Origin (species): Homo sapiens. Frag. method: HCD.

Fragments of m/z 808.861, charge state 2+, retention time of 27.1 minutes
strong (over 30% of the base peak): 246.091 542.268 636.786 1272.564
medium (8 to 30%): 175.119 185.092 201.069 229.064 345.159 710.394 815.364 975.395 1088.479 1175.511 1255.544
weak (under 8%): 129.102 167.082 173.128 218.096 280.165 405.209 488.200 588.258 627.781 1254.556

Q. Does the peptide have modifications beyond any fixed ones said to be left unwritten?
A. Yes, the peptide carries carbamidomethylation on C7.

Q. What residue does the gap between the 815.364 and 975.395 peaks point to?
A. Subtraction gives 160.031, which matches the residue mass of cysteine (C) with carbamidomethylation (160.031).

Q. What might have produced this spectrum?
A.
  MNVPSLC[+57.0215]GTDHTER - 0.99

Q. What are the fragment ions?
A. {"y1": 175.119, "y3": 405.209, "y4": 542.268, "y7": 815.364, "y8": 975.395, "y8²⁺": 488.200, "y9": 1088.479, "y10": 1175.511, "y10²⁺": 588.258, "y11": 1272.564, "y11²⁺": 636.786, "b2": 246.091, "b3": 345.159, "y11-H2O": 1254.556, "y11-NH3": 1255.544, "y11-H2O²⁺": 627.781, "b2-NH3": 229.064, "a2": 218.096, "int PS-H2O": 167.082, "int PS": 185.092}